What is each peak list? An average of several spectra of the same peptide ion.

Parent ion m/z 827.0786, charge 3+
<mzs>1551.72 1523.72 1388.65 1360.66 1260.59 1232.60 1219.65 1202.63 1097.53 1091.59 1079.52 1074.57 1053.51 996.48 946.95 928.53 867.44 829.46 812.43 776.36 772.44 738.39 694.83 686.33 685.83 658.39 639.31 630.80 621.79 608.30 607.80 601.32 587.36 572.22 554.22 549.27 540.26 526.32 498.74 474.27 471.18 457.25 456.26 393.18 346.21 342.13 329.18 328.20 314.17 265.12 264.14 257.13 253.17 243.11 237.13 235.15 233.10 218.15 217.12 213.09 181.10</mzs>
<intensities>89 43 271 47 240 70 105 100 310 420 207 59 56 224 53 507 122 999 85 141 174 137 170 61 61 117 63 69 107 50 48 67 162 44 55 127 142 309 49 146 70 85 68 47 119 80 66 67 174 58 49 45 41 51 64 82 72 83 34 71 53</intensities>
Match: IRQQPDEETYQYVGNALQQAK 0.99
Mods: none
Theoretical neutral mass: 2478.2139 Da
Matched intensity: 90%
Backbone bonds with an ion: 15 of 20
Labelled peaks: y(2) 218.15, y(3) 346.21, y(4) 474.27, y(5) 587.36, y(6) 658.39, y(7) 772.44, y(8) 829.46, y(9) 928.53, y(10) 1091.59, y(11) 1219.65, b(4) 526.32, b(6) 738.39, b(7) 867.44, b(8) 996.48, b(8)(2+) 498.74, b(9) 1097.53, b(9)(2+) 549.27, b(10) 1260.59, b(10)(2+) 630.80, b(11) 1388.65, b(11)(2+) 694.83, b(12) 1551.72, b(12)(2+) 776.36, b(16)(2+) 946.95, y(3)-H2O 328.20, y(3)-NH3 329.18, y(4)-H2O 456.26, y(4)-NH3 457.25, y(8)-NH3 812.43, y(10)-NH3 1074.57, y(11)-NH3 1202.63, b(2)-NH3 253.17, b(9)-H2O 1079.52, b(9)-H2O(2+) 540.26, b(10)-H2O(2+) 621.79, b(11)-H2O(2+) 685.83, a(10) 1232.60, a(11) 1360.66, a(12) 1523.72, int(PD) 213.09, int(TY-CO) 237.13, int(GNA) 243.11, int(QQ) 257.13, int(TY) 265.12, int(PDE) 342.13, int(TYQ) 393.18, int(PDEE) 471.18, int(PDEET) 572.22, b(11)-H2O(2+) 13C 686.33

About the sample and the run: Organism(s): Escherichia coli. Ions fragmented via HCD.